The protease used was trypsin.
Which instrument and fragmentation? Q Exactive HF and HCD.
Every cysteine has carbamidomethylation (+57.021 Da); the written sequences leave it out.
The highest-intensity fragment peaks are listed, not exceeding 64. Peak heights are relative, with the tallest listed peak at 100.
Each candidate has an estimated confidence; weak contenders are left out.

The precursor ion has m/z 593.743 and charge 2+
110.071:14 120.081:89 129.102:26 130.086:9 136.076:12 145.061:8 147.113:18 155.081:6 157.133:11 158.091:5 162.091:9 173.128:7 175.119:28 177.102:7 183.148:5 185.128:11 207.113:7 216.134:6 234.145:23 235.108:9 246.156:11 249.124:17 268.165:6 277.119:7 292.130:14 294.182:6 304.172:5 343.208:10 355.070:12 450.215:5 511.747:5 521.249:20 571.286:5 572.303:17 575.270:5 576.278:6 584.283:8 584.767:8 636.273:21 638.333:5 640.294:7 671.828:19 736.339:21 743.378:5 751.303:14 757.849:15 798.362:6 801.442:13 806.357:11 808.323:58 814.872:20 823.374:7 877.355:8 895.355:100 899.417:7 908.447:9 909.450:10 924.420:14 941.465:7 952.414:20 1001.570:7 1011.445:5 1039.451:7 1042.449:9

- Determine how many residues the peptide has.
  A total of 11 residues.

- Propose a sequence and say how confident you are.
  SGFSGDDCSVR
Probability: 99%

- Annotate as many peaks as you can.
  {"imm(F)": 120.081, "b2": 145.061, "y1-NH3": 158.091, "y1": 175.119, "internal FS-CO": 207.113, "internal FS": 235.108, "b3": 292.130, "y3-H2O": 343.208, "y4": 521.249, "y5": 636.273, "y6": 751.303, "y7": 808.323, "y8": 895.355}

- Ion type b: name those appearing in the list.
  b2 and b3.

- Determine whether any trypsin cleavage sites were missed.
  None were missed.

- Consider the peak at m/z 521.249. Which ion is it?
  m/z 521.249 = y4; the last 4 residues (CSVR), charge 1+.